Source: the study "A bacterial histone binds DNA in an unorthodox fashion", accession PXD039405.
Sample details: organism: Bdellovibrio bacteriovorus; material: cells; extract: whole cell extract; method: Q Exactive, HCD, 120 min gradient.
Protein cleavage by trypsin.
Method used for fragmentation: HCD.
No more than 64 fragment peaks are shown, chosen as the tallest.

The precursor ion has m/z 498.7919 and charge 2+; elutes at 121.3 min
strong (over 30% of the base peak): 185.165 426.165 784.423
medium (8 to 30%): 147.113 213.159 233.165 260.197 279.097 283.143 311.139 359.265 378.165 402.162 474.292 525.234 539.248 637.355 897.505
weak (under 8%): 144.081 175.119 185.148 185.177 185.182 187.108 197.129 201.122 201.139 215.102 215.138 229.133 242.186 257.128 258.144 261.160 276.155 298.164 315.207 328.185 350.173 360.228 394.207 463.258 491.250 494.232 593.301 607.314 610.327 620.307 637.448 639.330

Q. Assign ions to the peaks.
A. 147.113 -> y1 +K, 260.197 -> y2 +L, 359.265 -> y3 +V, 474.292 -> y4 +D, 637.355 -> y5 +Y, 784.423 -> y6 +F, 897.505 -> y7 +L, 213.159 -> b2 +VL, 360.228 -> b3 +F, 242.186 -> y2-H2O, 229.133 -> y4-NH3++, 620.307 -> b5-H2O, 185.165 -> a2, 187.108 -> int. DV-CO, 215.102 -> int. DV, 233.165 -> int. LF-CO, 261.160 -> int. LF, 279.097 -> int. YD, 283.143 -> int. FY-CO, 311.139 -> int. FY, 328.185 -> int. DVL, 378.165 -> int. YDV, 426.165 -> int. FYD, 491.250 -> int. YDVL, 525.234 -> int. FYDV, 539.248 -> int. LFYD

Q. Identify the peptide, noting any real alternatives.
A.
1) VLFYDVLK (0.99)

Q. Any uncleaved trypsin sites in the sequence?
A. The peptide contains none.

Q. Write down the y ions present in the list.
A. y1, y2, y3, y4, y5, y6 and y7.